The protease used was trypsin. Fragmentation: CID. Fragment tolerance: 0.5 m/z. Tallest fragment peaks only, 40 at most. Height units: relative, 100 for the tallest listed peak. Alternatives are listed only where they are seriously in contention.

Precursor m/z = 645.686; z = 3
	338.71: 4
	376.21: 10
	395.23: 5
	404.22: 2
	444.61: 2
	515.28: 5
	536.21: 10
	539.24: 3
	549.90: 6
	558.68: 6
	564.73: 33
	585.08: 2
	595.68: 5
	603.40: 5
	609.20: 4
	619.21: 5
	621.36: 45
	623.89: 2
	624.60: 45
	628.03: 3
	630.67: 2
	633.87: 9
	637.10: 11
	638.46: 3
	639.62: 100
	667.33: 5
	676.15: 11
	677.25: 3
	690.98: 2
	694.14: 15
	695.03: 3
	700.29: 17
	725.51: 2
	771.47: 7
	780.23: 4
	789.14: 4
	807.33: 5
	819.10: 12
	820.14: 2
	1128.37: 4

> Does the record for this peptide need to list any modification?
Yes, as follows: a TMT 6/10/11-plex tag on the N-terminus, carbamidomethylation on C2, carbamidomethylation on C12 and a TMT 6/10/11-plex tag on K13.

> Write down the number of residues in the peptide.
A total of 13 residues.

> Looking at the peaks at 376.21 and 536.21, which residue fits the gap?
The distance between the peaks is 160.00, which fits the residue mass of cysteine (C) with carbamidomethylation, 160.03.

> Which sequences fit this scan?
[+229.1629]-DC[+57.0215]NSIPLVLGTC[+57.0215]K[+229.1629]
How sure: almost certain

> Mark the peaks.
639.62 precursor-H2O+++, 621.36 b9++, 564.73 b8++, 700.29 b11++, 694.14 y4, 819.10 b5, 676.15 y4-H2O, 637.10 y3, 536.21 y2, 376.21 y1, 771.47 b12-H2O++, 558.68 y8++, 515.28 b7++, 807.33 y5, 780.23 b12++, 1128.37 b8, 695.03 y4 13C, 820.14 b5 13C, 404.22 y5++, 444.61 y6-H2O++

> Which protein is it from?
Ephrin type-A receptor 3 (Epha3, P29319), residues 105 to 117.

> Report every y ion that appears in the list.
y1, y2, y3, y4, y5 and y8.

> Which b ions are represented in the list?
b5, b7, b8, b9, b11 and b12.

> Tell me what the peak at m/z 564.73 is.
What appears at m/z 564.73 is b8++, namely the first 8 residues (DCNSIPLV), charge 2+.